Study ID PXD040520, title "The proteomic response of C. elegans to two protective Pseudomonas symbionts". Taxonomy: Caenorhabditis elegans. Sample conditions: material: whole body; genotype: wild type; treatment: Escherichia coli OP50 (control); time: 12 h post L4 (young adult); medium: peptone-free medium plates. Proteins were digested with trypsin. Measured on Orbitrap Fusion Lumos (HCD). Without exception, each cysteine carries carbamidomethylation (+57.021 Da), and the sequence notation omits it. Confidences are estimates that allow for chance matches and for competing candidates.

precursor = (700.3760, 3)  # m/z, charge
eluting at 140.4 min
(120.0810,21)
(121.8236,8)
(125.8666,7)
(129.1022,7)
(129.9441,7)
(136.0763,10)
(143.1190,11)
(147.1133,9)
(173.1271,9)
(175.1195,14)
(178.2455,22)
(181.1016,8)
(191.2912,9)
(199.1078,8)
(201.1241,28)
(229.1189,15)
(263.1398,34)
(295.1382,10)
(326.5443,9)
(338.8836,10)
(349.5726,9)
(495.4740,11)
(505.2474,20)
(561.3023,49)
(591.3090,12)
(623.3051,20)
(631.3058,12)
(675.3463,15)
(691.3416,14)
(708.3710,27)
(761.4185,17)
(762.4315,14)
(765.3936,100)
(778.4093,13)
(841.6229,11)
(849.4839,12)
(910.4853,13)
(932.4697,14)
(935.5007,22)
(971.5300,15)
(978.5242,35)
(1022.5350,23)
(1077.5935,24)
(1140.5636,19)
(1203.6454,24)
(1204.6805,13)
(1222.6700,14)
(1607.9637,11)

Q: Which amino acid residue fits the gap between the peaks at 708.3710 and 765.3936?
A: The spacing comes out at 57.0226. That corresponds to glycine (G), residue mass 57.0215.

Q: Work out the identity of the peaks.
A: y_1 +R 175.1195, y_5 561.3023, y_6 +F 708.3710, y_7 +G 765.3936, y_9 +GI 935.5007, y_10 +S 1022.5350, b_2 +DI 229.1189, b_6 623.3051, b_8 +IL 849.4839, b_9 +E 978.5242, b_10 +V 1077.5935, y_6-NH3 691.3416, b_12-H2O 1203.6454, a_2 201.1241, immonium F 120.0810

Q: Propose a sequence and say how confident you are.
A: DIASVHILEVSGIGFGETVR
Reliability: 99%
Alternatives: -

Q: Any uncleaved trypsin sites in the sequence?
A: The peptide contains none.

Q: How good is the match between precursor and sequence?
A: The theoretical value, m/z 700.3759, yields a relative error of +0.1 ppm.